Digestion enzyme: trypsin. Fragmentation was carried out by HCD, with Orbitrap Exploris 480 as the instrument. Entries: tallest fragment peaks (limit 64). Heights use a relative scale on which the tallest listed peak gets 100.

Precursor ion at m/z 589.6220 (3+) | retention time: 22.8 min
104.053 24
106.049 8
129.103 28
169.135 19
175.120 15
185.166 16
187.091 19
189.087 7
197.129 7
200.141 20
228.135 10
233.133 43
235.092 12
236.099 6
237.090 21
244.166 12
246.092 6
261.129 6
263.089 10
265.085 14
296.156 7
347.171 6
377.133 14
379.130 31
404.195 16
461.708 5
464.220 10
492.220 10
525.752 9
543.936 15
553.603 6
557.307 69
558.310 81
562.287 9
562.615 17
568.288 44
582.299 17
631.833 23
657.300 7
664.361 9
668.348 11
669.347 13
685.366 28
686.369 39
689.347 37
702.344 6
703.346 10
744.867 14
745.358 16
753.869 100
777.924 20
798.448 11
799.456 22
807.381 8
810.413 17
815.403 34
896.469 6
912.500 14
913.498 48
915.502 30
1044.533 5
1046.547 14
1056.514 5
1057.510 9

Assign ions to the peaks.
175.12: y1+ +R, 296.16: y4++ +ERM, 807.38: y6+ +SE, 404.20: y6++, 461.71: y7++ +D, 525.75: y8++ +K, 582.30: y9++ +L, 631.83: y10++ +V, 689.35: y11++ +D, 753.87: y12++ +E, 810.41: y13++ +I, 261.13: b2+ +M[Oxidation]I, 702.34: y5-H2O+, 744.87: y12-H2O++, 745.36: y12-NH3++, 197.13: b2-CH4SO+, 233.13: a2+, 568.29: parent-CH4SO+++, 104.05: immonium M

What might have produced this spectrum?
M[Oxidation]IEDVLKDSEERMR (prob. 99%)

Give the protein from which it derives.
Ribosome-recycling factor (frr, A0A8S0WHA8), residues 1 to 14.

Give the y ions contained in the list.
y1, y4, y6, y7, y8, y9, y10, y11, y12 and y13.